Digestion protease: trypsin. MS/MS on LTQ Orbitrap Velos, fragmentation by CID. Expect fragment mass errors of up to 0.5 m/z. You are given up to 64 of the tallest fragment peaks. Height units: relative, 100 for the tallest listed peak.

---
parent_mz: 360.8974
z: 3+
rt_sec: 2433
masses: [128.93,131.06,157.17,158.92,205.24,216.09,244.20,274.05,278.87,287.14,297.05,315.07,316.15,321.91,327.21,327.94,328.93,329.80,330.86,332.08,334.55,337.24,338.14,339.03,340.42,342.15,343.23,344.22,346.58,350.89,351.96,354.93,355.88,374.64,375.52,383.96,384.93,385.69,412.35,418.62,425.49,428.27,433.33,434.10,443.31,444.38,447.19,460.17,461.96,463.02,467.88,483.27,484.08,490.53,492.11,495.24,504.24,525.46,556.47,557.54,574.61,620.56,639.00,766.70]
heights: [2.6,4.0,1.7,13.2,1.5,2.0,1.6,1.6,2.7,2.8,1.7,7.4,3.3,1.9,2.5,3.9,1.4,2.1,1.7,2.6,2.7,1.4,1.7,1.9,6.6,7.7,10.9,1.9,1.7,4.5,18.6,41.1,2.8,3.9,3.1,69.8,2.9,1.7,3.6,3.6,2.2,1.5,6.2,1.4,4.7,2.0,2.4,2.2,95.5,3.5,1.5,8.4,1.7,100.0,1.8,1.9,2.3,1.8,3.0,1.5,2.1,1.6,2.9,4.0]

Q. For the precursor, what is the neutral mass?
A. 1079.670 Da, where the mass equals 3 times (m/z − 1.00728).

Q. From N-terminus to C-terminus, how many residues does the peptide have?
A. 11 residues long.

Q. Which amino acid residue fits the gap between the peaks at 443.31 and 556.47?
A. The spacing comes out at 113.16. That corresponds to leucine or isoleucine (L/I), residue mass 113.08.

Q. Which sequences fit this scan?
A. TGGVPLIKAPK [99%]

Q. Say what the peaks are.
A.
a2	131.06
y5(2+)	278.87
precursor-H2O(3+)	354.93
y7(2+) or b8(2+)	383.96
b5	412.35
y8(2+)	433.33
y4	443.31
y4 M+1	444.38
y9(2+)	461.96
y10(2+)	490.53
y5	556.47

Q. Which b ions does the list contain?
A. b5.

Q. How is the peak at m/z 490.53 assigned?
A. The signal at m/z 490.53 is annotated y10(2+): the last 10 residues (GGVPLIKAPK), charge 2+.

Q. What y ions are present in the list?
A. y4, y5, y8, y9 and y10.